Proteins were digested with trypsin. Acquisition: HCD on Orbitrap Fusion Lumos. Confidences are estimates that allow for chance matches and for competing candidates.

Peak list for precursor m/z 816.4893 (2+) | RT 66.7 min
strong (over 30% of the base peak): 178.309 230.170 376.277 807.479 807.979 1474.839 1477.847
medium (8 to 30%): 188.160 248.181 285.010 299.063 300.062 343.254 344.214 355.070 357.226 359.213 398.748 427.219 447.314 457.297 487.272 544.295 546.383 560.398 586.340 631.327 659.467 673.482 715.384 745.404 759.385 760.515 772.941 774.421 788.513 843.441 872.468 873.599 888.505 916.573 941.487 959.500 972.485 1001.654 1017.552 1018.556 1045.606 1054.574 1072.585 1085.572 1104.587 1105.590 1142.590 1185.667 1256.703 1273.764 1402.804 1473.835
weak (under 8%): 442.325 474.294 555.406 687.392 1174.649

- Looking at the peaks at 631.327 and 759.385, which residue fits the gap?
  The separation is 128.058, consistent with glutamine (Q) at residue mass 128.059.

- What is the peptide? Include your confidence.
  [+229.1629]-EQGSQLSLLAK[+229.1629], 99%

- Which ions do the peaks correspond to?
  230.17 [intact tag] | 376.28 [y1] | 807.98 [precursor-NH3^2+] | 807.48 [precursor-H2O^2+] | 447.31 [y2] | 759.39 [b5] | 1185.67 [b9] | 560.40 [y3] | 359.21 [b1] | 1072.59 [b8] | 760.52 [y5] | 872.47 [b6] | 1256.70 [b10] | 959.50 [b7] | 873.60 [y6] | 673.48 [y4] | 487.27 [b2] | 1054.57 [b8-H2O] | 631.33 [b4] | 1273.76 [y10] | 544.30 [b3] | 941.49 [b7-H2O] | 1001.65 [y7]
Further peaks fit a co-eluting peptide: [+229.1629]-NLEEQELGLK[+229.1629] (2+), giving 457.30 [b2] | 546.38 [y3] | 586.34 [b3] | 659.47 [y4] | 715.38 [b4] | 788.51 [y5] | 843.44 [b5] | 916.57 [y6] | 972.49 [b6] | 1045.61 [y7] | 1085.57 [b7] | 1142.59 [b8] | 1174.65 [y8]